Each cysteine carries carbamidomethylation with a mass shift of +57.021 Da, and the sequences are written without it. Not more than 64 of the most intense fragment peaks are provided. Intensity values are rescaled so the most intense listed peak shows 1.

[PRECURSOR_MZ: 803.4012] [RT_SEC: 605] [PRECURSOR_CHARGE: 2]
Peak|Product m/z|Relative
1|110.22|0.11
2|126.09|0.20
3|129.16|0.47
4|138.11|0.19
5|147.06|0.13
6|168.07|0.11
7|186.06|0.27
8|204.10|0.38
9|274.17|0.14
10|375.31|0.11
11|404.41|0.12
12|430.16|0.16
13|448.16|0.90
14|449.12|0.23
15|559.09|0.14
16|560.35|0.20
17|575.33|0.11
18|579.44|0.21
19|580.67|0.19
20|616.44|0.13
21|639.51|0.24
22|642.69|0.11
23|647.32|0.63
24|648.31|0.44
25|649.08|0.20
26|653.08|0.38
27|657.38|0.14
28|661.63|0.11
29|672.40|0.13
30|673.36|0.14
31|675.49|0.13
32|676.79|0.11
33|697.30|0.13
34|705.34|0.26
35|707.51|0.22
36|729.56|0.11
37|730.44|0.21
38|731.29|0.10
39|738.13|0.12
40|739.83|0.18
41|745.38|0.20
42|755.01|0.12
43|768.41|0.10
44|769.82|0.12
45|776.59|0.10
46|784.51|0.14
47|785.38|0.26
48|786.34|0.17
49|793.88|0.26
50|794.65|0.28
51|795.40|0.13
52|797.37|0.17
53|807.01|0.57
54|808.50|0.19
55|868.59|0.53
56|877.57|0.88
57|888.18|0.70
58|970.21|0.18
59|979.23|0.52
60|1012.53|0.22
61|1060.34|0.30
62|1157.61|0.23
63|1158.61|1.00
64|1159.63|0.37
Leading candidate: FYHPEKEDGKLN(deam)K
Confidence: good
Modified residues: deamidation on N12 | Molecular formula: C73H108N18O23 | Calculated monoisotopic mass: 1604.7835 Da | Error: +2.7 ppm | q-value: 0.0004 | Source protein: Complement C3 (C3, P01024) | Location: 1492-1504
Matched peaks: 110.22: immonium H, 129.16: y1-H2O+, 147.06: y1+, 375.31: y3+, 430.16: b3-H2O+, 448.16: b3+, 449.12: b3+ isotope, 560.35: y5+, 616.44: b10++, 675.49: y6+, 784.51: b6-H2O+, 785.38: b6-NH3+, 794.65: parent-H2O++, 1158.61: y10+, 1159.63: y10+ isotope

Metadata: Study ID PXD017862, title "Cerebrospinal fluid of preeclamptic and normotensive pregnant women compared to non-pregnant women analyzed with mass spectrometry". Biological source: Homo sapiens. The sample: material: cerebrospinal fluid. Cleaved with trypsin. The fragmentation method was HCD, and the measurements were made on Orbitrap Fusion Lumos. Low-resolution MS/MS; allow 0.5 m/z on fragment masses.